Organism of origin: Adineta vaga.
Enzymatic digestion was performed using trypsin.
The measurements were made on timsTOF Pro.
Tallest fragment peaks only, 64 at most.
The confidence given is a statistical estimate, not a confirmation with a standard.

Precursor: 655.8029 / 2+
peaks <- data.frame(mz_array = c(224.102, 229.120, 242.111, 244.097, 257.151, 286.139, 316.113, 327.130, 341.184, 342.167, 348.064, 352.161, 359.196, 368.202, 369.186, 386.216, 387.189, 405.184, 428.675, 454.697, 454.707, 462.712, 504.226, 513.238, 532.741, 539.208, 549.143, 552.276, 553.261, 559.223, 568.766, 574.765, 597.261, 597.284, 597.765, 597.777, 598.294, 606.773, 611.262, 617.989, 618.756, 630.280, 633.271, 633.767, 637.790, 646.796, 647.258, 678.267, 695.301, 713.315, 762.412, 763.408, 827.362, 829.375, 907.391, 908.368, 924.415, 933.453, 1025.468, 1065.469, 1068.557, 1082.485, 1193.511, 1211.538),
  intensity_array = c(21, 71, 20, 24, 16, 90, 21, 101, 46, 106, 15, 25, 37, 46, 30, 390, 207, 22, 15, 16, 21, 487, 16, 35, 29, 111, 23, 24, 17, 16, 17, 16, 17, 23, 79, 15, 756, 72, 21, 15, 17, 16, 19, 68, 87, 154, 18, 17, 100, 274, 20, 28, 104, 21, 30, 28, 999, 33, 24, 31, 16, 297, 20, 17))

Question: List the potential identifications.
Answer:
  VEGTPNDPDPNR - 0.99

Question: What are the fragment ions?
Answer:
mz,ion
229.120,b(2)
286.139,b(3)
327.130,internal-PND
359.196,a(4)
368.202,y(3)-H2O
369.186,y(3)-NH3
386.216,y(3)
387.189,b(4)
405.184,y(7)-H2O(2+)
462.712,y(8)(2+)
504.226,y(9)-H2O(2+)
513.238,y(9)(2+)
532.741,y(10)-H2O(2+)
539.208,internal-PNDPD
597.261,y(11)-H2O(2+)
597.765,y(11)-NH3(2+)
598.294,b(6)
646.796,precursor-H2O(2+)
695.301,b(7)-H2O
713.315,b(7)
827.362,y(7)
907.391,b(9)-H2O
908.368,b(9)-NH3
924.415,y(8)
1025.468,y(9)
1065.469,y(10)-NH3
1082.485,y(10)
1193.511,y(11)-H2O
1211.538,y(11)

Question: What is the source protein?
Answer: Nucleotidyl transferase domain-containing protein (EDS130_LOCUS3019, A0A813QCY0, Adineta ricciae), residues 370 to 381 (other genes whose proteins hold it: 6).